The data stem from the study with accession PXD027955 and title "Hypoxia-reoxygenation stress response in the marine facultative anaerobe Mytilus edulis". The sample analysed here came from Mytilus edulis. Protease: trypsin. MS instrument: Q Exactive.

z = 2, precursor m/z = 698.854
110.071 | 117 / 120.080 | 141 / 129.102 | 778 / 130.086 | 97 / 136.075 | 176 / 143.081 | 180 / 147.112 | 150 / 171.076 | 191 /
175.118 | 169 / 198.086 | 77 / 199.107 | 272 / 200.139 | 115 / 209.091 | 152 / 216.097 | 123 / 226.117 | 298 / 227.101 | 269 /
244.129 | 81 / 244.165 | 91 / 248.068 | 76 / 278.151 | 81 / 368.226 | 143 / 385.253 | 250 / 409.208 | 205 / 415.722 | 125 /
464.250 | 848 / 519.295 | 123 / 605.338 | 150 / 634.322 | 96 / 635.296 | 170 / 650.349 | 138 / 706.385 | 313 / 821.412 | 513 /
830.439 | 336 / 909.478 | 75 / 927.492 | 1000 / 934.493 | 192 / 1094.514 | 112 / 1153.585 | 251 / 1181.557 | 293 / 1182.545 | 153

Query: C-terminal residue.
That is lysine (K).

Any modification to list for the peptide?
No, there is none to report.

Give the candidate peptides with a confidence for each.
DKPEPPVDLQMK - 0.90

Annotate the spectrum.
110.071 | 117 ? / 120.080 | 141 ? / 129.102 | 778 y(1)-H2O / 130.086 | 97 y(1)-NH3 / 136.075 | 176 ? / 143.081 | 180 ? / 147.112 | 150 y(1) / 171.076 | 191 ? /
175.118 | 169 ? / 198.086 | 77 ? / 199.107 | 272 ? / 200.139 | 115 ? / 209.091 | 152 ? / 216.097 | 123 ? / 226.117 | 298 b(2)-H2O / 227.101 | 269 b(2)-NH3 /
244.129 | 81 b(2) / 244.165 | 91 ? / 248.068 | 76 ? / 278.151 | 81 y(2) / 368.226 | 143 ? / 385.253 | 250 ? / 409.208 | 205 internal-PPVD / 415.722 | 125 y(7)^2 /
464.250 | 848 y(8)^2 / 519.295 | 123 y(4) / 605.338 | 150 ? / 634.322 | 96 y(5) / 635.296 | 170 internal-PEPPVD / 650.349 | 138 internal-PPVDLQ / 706.385 | 313 ? / 821.412 | 513 ? /
830.439 | 336 y(7) / 909.478 | 75 y(8)-H2O / 927.492 | 1000 y(8) / 934.493 | 192 ? / 1094.514 | 112 ? / 1153.585 | 251 y(10) / 1181.557 | 293 ? / 1182.545 | 153 ?